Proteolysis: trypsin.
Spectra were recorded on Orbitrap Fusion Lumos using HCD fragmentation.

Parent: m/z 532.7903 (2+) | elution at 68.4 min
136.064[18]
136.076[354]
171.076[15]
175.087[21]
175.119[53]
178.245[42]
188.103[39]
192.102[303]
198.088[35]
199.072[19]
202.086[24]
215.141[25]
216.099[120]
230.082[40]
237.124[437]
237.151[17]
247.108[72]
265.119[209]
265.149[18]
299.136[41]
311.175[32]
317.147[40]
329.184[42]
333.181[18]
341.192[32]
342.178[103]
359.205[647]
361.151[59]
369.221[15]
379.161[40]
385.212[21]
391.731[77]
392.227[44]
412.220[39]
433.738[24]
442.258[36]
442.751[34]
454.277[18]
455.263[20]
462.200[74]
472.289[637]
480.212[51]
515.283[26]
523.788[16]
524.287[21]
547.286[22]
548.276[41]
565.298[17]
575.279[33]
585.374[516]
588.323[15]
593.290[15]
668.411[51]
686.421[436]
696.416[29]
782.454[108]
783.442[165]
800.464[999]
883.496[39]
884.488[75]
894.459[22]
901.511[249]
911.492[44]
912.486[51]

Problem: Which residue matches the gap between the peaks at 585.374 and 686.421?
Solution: A residue mass of 101.048, that of threonine (T), matches the observed gap of 101.047.

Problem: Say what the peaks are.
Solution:
m/z 136.08: immonium Y
m/z 175.12: y1
m/z 188.10: internal TN-28
m/z 198.09: internal TN-18
m/z 215.14: internal TL
m/z 216.10: internal TN
m/z 237.12: a2
m/z 247.11: b2-18
m/z 265.12: b2
m/z 299.14: internal TNT-18
m/z 317.15: internal TNT
m/z 329.18: internal NTL
m/z 341.19: y3-18
m/z 342.18: y3-17
m/z 359.21: y3
m/z 361.15: b3-18
m/z 379.16: b3
m/z 391.73: y7-18^2
m/z 392.23: y7-17^2
m/z 442.26: y8-18^2
m/z 442.75: y8-17^2
m/z 454.28: y4-18
m/z 455.26: y4-17
m/z 462.20: b4-18
m/z 472.29: y4
m/z 480.21: b4
m/z 523.79: parent-18^2
m/z 524.29: parent-18^2 13C
m/z 565.30: a5
m/z 575.28: b5-18
m/z 585.37: y5
m/z 593.29: b5
m/z 668.41: y6-18
m/z 686.42: y6
m/z 782.45: y7-18
m/z 783.44: y7-17
m/z 800.46: y7
m/z 883.50: y8-18
m/z 884.49: y8-17
m/z 901.51: y8

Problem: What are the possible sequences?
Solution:
  YTNTLLPSR [99%]

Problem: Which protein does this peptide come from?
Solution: Ribosomal Protein, Small subunit (rps-15a, O17218), residues 89 to 97.

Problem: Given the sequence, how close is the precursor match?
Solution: The mass error is -0.2 ppm, as the calculated m/z is 532.7904.

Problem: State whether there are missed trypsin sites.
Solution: Missed sites: 0.